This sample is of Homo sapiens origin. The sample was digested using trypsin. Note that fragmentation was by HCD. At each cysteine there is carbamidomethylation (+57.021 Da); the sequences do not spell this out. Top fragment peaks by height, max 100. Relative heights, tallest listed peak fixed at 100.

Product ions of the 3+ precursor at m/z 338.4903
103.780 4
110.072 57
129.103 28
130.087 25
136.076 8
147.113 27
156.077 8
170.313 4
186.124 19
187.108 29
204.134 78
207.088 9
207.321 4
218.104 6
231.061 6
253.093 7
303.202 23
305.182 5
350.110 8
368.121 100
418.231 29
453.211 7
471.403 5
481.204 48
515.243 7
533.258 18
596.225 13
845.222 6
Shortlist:
* HN[Deamidated]DLDDVGK (near certain, 99%)
Modifications: deamidation on N2 | Calculated mass: 1012.4462 Da | Mass error: +2.9 ppm | Bond coverage: 7 of 8 | Protein match: Alanine--tRNA ligase, cytoplasmic (AARS1, P49588) | Order not shown by the fragments: H1-N2
Matched peaks:
110.072,Imm-H
129.103,y1-H2O
130.087,y1-NH3
147.113,y1
186.124,y2-H2O
187.108,y2-NH3
204.134,y2
231.061,internal N[Deamidated]D
253.093,b2
303.202,y3
350.110,b3-H2O
368.121,b3
418.231,y4
453.211,a4
481.204,b4
515.243,y5-H2O
533.258,y5
596.225,b5